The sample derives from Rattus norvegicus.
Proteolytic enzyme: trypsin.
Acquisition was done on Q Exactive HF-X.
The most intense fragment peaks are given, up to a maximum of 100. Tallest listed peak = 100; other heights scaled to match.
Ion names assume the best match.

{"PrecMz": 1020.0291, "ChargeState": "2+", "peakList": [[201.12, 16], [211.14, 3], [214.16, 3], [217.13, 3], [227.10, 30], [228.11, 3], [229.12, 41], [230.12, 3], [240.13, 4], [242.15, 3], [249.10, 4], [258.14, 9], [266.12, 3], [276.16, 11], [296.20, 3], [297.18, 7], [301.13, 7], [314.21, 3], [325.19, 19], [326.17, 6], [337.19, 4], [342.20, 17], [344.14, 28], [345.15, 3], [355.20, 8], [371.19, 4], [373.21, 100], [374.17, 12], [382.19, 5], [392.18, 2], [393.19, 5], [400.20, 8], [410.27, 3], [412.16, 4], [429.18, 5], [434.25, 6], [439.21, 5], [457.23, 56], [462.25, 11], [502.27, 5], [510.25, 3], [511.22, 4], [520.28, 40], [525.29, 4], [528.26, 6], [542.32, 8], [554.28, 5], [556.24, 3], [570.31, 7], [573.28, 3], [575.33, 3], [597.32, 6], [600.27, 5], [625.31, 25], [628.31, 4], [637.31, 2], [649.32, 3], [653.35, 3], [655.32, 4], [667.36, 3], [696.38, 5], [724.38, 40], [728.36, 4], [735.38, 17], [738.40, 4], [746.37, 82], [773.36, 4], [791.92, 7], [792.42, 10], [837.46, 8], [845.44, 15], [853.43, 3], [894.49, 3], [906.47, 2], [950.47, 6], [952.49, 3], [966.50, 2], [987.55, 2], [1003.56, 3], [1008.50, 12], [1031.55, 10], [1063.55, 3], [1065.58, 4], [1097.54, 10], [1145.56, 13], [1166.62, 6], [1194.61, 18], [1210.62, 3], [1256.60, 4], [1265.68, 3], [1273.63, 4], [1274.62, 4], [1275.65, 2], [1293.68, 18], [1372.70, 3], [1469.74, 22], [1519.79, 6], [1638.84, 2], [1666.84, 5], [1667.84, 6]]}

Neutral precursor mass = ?
2038.044 Da, the result of (m/z minus 1.00728) times 2.

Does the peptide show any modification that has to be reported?
No, nothing to report.

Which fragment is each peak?
276.16  y2
373.21  y3
520.28  y4
649.32  y5
746.37  y6
845.44  y7
1008.50  y8
1145.56  y9
573.28  y9^2
1273.63  y10
637.31  y10^2
1372.70  y11
1469.74  y12
735.38  y12^2
791.92  y13^2
229.12  b2
342.20  b3
457.23  b4
570.31  b5
667.36  b6
894.49  b8
1031.55  b9
1194.61  b10
1293.68  b11
1519.79  b13
1666.84  b14
258.14  y2-H2O
355.20  y3-H2O
502.27  y4-H2O
728.36  y6-H2O
1256.60  y10-NH3
628.31  y10-H2O^2
439.21  b4-H2O
1275.65  b11-H2O
201.12  a2
314.21  a3
542.32  a5
1003.56  a9
1166.62  a10
1265.68  a11
1638.84  a14
227.10  int(PE)
301.13  int(HY)
326.17  int(DLP)
374.17  int(PEF)
400.20  int(HYV)
625.31  int(PVQHY)
724.38  int(PVQHYV)
792.42  y13^2 iso1
1667.84  b14 iso1

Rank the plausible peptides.
LDLDLPVQHYVPEFPEK, very strong

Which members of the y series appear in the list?
y2, y3, y4, y5, y6, y7, y8, y9, y10, y11, y12 and y13.

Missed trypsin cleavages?
No, none.

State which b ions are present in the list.
b2, b3, b4, b5, b6, b8, b9, b10, b11, b13 and b14.